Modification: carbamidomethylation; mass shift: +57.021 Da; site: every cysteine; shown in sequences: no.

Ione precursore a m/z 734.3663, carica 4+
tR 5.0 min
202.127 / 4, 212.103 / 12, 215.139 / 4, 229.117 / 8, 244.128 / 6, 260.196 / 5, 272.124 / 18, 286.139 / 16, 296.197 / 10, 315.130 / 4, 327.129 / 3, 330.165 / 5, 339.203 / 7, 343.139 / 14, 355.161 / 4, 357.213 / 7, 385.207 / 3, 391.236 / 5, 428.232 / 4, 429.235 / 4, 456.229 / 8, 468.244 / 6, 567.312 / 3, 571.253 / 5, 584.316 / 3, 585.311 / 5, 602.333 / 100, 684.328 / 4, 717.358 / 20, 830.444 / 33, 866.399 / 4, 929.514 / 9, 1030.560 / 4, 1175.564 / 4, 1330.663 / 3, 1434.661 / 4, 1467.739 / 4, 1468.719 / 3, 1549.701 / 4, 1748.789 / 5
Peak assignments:
- 260.196: y2
- 391.236: y3
- 602.333: y5
- 717.358: y6
- 830.444: y7
- 929.514: y8
- 1030.560: y9
- 1175.564: y21(2+)
- 429.235: b4
- 1330.663: b13
- 1467.739: b14
- 585.311: y5-NH3
- 296.197: b3-H2O
- 468.244: b5-H2O
- 567.312: b6-H2O
- 212.103: internal-PN
- 215.139: internal-TI
- 229.117: internal-ID
- 272.124: internal-DGV
- 286.139: internal-IDG
- 315.130: internal-AQN(+0.98)
- 327.129: internal-DPN
- 330.165: internal-TID
- 385.207: internal-IDGV
- 456.229: internal-PNMI
Top candidate: VTIDGVAQN(+0.98)GNIFHHDANTVIDPNMIK [0.65]; or VTIDGVAQNGN(+0.98)IFHHDANTVIDPNMIK [0.10]; or anything else [0.25]
The fragments leave the site open.

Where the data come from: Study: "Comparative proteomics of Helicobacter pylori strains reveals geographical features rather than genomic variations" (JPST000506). Conditions of this sample: organism: Helicobacter pylori. Protein cleavage by trypsin.